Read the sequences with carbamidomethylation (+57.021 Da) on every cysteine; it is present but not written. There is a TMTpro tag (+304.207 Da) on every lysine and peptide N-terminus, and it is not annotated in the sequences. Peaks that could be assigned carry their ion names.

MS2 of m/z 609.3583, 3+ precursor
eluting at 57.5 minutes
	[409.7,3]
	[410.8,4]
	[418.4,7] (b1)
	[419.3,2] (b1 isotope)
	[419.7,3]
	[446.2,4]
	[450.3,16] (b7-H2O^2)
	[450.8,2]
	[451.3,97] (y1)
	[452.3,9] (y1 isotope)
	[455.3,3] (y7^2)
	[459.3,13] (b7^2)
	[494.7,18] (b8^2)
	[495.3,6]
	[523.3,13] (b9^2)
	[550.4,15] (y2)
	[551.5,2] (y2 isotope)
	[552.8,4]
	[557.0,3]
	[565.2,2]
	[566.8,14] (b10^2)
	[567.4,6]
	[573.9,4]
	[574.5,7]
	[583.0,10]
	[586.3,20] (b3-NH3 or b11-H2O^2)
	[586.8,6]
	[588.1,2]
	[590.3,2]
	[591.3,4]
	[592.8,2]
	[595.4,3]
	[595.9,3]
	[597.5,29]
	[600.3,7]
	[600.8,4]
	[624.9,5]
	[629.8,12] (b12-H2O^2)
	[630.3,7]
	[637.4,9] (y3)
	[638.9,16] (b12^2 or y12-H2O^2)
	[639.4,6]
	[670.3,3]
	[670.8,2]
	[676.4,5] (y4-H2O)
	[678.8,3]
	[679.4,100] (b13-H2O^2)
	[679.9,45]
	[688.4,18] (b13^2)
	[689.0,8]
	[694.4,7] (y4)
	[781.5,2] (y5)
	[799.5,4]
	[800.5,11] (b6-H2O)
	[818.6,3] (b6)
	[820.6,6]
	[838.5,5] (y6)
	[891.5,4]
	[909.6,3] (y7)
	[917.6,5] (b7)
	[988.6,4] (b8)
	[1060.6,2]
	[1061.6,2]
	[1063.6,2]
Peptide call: LNAGGTVAGSGSVK, probability 99%
Elemental formula: C66[13C]14H138N18[15N]4O25; Precursor error: -1.3 ppm; Matched intensity: 66%; Organism: Streptomyces formicae; Precursor neutral mass: 1825.053 Da; Specificity: one end was not made by the enzyme; Stretches of unproven order: N2-T6

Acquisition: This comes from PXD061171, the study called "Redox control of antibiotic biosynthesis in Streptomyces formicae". Sample species: Streptomyces formicae. Conditions of this sample: material: whole-cell biomass; medium: SFM agar; time: 5 days growth. Digestion protease: trypsin. These are CID spectra acquired on Orbitrap Eclipse. Fragment m/z values are accurate only to about 0.5.